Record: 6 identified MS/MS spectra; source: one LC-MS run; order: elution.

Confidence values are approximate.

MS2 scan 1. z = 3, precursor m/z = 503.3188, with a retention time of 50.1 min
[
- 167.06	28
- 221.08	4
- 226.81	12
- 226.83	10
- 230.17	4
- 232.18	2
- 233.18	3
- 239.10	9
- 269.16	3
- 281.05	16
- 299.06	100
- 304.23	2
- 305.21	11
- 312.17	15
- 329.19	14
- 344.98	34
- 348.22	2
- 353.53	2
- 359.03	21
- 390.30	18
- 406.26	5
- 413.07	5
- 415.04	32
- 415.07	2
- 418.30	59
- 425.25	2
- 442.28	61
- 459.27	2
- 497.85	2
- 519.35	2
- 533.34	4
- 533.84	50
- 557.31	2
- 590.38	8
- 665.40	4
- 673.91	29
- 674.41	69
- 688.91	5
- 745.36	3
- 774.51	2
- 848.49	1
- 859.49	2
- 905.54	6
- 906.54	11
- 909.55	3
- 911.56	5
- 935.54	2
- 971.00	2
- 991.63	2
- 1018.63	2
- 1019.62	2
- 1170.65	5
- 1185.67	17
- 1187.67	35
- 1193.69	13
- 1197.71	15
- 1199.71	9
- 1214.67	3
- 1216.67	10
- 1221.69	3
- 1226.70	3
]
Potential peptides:
- [TMTpro]-TLK[TMTpro]DIPGR - 0.98
Mass error: -2.2 ppm
Bonds covered: 5 of 7
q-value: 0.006
Order not fixed by the main ion series: P6-R8
Fragment matches: 305.21 = tag ion; 312.17 = y3-NH3; 329.19 = y3; 406.26 = b1; 425.25 = y4-NH3; 442.28 = y4; 519.35 = b2; 533.84 = b4++; 557.31 = y5; 590.38 = b5++

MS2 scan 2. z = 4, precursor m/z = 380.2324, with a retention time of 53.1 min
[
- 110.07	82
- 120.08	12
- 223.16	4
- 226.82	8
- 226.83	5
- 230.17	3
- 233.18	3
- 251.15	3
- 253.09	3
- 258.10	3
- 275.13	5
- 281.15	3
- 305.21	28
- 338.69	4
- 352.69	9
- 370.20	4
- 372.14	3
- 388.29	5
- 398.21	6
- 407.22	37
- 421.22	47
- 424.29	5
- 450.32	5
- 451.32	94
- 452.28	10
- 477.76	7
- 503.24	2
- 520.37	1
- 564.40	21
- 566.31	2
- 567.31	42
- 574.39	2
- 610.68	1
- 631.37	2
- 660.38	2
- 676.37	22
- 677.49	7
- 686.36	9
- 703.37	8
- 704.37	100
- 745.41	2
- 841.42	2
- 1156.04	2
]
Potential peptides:
- [TMTpro]-FDHHLLK[TMTpro] - 0.99
Mass error: -0.4 ppm
Bonds covered: 6 of 6
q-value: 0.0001
Order not fixed by the main ion series: none
Fragment matches: 110.07 = imm(H); 120.08 = imm(F); 223.16 = int HL-CO; 251.15 = int HL; 253.09 = int DH; 275.13 = int HH; 281.15 = b4+++; 305.21 = tag ion; 352.69 = b3++; 421.22 = b4++; 424.29 = a1; 451.32 = y1; 452.28 = b1; 477.76 = b5++; 503.24 = int DHHL; 564.40 = y2; 567.31 = b2; 676.37 = a3; 677.49 = y3; 686.36 = b3-H2O; 704.37 = b3; 841.42 = b4

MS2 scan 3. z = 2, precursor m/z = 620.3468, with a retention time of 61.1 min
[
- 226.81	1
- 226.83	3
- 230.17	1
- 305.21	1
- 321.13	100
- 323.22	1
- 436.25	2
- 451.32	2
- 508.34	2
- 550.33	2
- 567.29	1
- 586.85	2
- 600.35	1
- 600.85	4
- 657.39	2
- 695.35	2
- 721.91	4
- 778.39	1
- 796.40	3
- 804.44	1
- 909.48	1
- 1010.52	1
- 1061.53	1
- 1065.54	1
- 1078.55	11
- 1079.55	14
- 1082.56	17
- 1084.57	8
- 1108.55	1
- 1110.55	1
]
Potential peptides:
- [TMTpro]-MMQTIVGR - 0.90
Mass error: -0.8 ppm
Bonds covered: 5 of 7
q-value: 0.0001
Order not fixed by the main ion series: V6-R8
Fragment matches: 305.21 = tag ion; 436.25 = b1; 567.29 = b2; 695.35 = b3; 778.39 = b4-H2O; 796.40 = b4; 804.44 = y7; 909.48 = b5

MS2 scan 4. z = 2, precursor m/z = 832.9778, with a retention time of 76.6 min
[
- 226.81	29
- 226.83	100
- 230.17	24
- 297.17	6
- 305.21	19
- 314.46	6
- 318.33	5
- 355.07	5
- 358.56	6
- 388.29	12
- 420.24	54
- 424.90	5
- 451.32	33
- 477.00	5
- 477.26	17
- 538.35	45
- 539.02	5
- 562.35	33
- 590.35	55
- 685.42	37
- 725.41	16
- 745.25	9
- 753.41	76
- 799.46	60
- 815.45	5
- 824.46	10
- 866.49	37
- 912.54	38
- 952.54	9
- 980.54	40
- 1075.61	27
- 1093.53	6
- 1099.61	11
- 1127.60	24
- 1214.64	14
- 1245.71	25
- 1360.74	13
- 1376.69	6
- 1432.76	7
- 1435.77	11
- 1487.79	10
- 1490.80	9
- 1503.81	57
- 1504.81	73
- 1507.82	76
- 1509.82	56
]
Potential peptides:
- [TMTpro]-DGLYLNFSK[TMTpro] - 0.99
Mass error: -1.2 ppm
Bonds covered: 8 of 8
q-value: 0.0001
Order not fixed by the main ion series: none
Fragment matches: 305.21 = tag ion; 420.24 = b1; 451.32 = y1; 477.26 = b2; 538.35 = y2; 562.35 = a3; 590.35 = b3; 685.42 = y3; 725.41 = a4; 753.41 = b4; 799.46 = y4; 824.46 = precursor-NH3++; 866.49 = b5; 912.54 = y5; 952.54 = a6; 980.54 = b6; 1075.61 = y6; 1099.61 = a7; 1127.60 = b7; 1214.64 = b8; 1245.71 = y8

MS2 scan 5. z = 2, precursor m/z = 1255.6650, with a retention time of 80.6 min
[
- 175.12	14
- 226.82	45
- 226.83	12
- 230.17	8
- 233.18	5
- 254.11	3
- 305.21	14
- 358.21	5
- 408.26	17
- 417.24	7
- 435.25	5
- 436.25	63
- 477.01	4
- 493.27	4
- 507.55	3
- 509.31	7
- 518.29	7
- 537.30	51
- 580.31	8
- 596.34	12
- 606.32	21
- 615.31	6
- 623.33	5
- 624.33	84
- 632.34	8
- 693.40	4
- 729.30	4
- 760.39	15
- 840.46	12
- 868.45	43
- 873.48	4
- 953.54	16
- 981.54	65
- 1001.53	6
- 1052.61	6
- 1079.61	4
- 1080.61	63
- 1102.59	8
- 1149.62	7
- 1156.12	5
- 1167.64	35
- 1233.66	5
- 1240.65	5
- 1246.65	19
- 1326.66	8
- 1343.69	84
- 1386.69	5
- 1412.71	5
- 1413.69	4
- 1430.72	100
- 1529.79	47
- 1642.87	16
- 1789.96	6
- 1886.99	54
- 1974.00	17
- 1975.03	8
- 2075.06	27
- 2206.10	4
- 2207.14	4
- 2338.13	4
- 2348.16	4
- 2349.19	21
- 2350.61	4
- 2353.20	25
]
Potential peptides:
- [TMTpro]-MTSPFLVSPGSTQIQNTIER - 0.99
Mass error: -0.7 ppm
Bonds covered: 15 of 19
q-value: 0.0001
Order not fixed by the main ion series: P4-F5, P9-S11, I18-E19
Fragment matches: 175.12 = y1; 305.21 = tag ion; 358.21 = int PFL; 408.26 = a1; 417.24 = y3; 436.25 = b1; 509.31 = a2; 518.29 = y4; 537.30 = b2; 596.34 = a3; 606.32 = b3-H2O; 615.31 = y5-NH3; 624.33 = b3; 632.34 = y5; 760.39 = y6; 840.46 = a5; 868.45 = b5; 873.48 = y7; 953.54 = a6; 981.54 = b6; 1001.53 = y8; 1052.61 = a7; 1080.61 = b7; 1102.59 = y9; 1149.62 = b8-H2O; 1167.64 = b8; 1326.66 = y12-NH3; 1343.69 = y12; 1412.71 = y13-H2O; 1413.69 = y13-NH3; 1430.72 = y13; 1529.79 = y14; 1642.87 = y15; 1886.99 = y17; 1975.03 = b16-H2O; 2075.06 = y19

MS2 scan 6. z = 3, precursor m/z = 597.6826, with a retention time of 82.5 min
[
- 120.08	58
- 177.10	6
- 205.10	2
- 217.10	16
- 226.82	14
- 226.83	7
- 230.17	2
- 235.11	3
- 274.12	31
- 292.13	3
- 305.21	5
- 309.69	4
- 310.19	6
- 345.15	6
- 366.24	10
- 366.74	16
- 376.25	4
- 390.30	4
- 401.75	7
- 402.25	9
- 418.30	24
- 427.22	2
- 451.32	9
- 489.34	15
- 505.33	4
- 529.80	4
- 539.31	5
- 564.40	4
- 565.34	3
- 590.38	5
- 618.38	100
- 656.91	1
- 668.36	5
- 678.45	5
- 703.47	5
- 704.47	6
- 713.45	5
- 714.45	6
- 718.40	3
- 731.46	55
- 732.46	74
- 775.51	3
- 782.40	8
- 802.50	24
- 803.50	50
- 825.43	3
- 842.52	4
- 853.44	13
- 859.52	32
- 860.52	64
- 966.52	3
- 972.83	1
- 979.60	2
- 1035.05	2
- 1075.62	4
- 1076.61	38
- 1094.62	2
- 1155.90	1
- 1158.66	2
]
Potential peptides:
- [TMTpro]-AYENALFNLK[TMTpro] - 0.90
Mass error: +2.0 ppm
Bonds covered: 9 of 9
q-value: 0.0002
Order not fixed by the main ion series: none
Fragment matches: 120.08 = imm(F); 305.21 = tag ion; 376.25 = b1; 451.32 = y1; 539.31 = b2; 564.40 = y2; 668.36 = b3; 678.45 = y3; 782.40 = b4; 853.44 = b5; 966.52 = b6

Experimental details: Material from Bdellovibrio bacteriovorus HD100 was analysed. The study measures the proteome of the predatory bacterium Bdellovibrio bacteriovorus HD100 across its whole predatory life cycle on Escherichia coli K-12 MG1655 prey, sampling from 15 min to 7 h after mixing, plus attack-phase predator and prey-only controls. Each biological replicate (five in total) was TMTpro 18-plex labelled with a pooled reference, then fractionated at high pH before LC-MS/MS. The sample: strain: HD100 and K-12 MG1655; material: cell pellet; genotype: wild type; medium: Ca/HEPES buffer. Peptides were generated by digestion with trypsin. The spectra were recorded on Orbitrap Fusion Lumos.